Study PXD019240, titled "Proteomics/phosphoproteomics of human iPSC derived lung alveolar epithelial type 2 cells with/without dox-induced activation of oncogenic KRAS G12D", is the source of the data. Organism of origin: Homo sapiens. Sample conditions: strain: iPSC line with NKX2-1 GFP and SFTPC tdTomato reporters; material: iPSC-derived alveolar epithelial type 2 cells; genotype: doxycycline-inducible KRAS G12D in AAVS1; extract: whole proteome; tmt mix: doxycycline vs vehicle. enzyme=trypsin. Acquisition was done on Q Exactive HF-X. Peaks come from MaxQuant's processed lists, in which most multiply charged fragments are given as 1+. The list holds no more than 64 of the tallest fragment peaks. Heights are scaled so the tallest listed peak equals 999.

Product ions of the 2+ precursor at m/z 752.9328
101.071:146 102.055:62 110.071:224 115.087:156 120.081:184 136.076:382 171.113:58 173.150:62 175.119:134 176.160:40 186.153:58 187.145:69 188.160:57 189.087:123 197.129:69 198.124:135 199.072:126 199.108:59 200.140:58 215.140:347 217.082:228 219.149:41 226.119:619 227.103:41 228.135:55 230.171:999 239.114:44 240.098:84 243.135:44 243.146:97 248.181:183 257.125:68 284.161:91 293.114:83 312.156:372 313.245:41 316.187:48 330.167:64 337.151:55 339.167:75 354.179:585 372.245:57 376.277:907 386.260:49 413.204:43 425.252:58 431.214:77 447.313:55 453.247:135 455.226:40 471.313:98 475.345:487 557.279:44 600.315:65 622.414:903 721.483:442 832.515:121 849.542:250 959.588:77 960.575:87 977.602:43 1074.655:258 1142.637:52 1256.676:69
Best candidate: DTITPQQVFVK[TMT6plex]
Confidence: secure
Next best: nothing close
PTMs: a TMT 6/10/11-plex tag on K11
Molecular formula: C66[13C]4H114N15[15N]O20
Mass error: +0.7 ppm
Protein: Protein PALS2 (PALS2, Q9NZW5)
Residues: 211-221
Measured neutral mass: 1503.851 Da
Annotation: 376.277 y1 | 475.345 y2 | 622.414 y3 | 721.483 y4 | 849.542 y5 | 977.602 y6 | 1074.655 y7 | 217.082 b2 | 330.167 b3 | 431.214 b4 | 832.515 y5-NH3 | 960.575 y6-NH3 | 199.072 b2-H2O | 312.156 b3-H2O | 413.204 b4-H2O | 189.087 a2 | 171.113 TP-CO internal | 187.145 TI-CO internal | 197.129 TI-H2O internal | 198.124 PQ-CO internal | 199.108 TP internal | 200.140 QV-CO internal | 215.140 TI internal | 226.119 PQ internal | 228.135 QV internal | 257.125 QQ internal | 316.187 TIT internal | 354.179 PQQ internal | 453.247 PQQV internal | 455.226 TPQQ internal | 600.315 PQQVF internal | 101.071 imm(Q) | 120.081 imm(F) | 230.171 intact tag